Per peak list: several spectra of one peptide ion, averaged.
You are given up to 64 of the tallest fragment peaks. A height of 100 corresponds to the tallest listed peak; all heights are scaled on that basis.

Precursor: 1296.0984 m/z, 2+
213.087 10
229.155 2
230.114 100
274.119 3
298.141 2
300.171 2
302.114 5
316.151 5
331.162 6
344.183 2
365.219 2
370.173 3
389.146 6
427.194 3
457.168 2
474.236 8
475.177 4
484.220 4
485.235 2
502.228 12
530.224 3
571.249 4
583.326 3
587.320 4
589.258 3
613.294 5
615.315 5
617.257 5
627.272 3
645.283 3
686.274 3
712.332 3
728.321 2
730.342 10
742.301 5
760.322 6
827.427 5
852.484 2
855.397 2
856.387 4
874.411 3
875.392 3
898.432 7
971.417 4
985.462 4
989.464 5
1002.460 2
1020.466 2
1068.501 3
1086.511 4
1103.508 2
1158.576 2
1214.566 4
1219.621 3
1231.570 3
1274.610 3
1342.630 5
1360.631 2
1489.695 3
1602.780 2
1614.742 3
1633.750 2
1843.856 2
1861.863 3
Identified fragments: 230.114 [y2], 331.162 [y3], 589.258 [y7], 1861.863 [y20], 316.151 [b3], 502.228 [b4], 615.315 [b5], 730.342 [b6], 898.432 [b8], 985.462 [b9], 1086.511 [b10], 1214.566 [b12], 1342.630 [b13], 1489.695 [b14], 1602.780 [b15], 213.087 [y2-NH3], 370.173 [y4-H2O], 427.194 [y5-H2O], 571.249 [y7-H2O], 686.274 [y8-H2O], 856.387 [y10-H2O], 971.417 [y11-H2O], 1231.570 [y13-H2O], 1843.856 [y20-H2O], 298.141 [b3-H2O], 484.220 [b4-H2O], 712.332 [b6-H2O], 1068.501 [b10-H2O], 474.236 [a4], 587.320 [a5], 274.119 [int DW-CO], 300.171 [int WL], 302.114 [int DW], 389.146 [int SDW], 485.235 [int PASTGA], 530.224 [int DWLD]
Likeliest peptide: LSDWLDPASTGAQFIDGLDSGGGTPN (confidence 0.99)
Mods: none | Calculated monoisotopic mass: 2590.1823 Da | Intensity explained: 74% | Residues whose order the peaks leave open: L1-D3, P7-A8, G11-A12, D16-D19, S20-G23, P25-N26

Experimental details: Species: Escherichia coli. Fragmentation: HCD.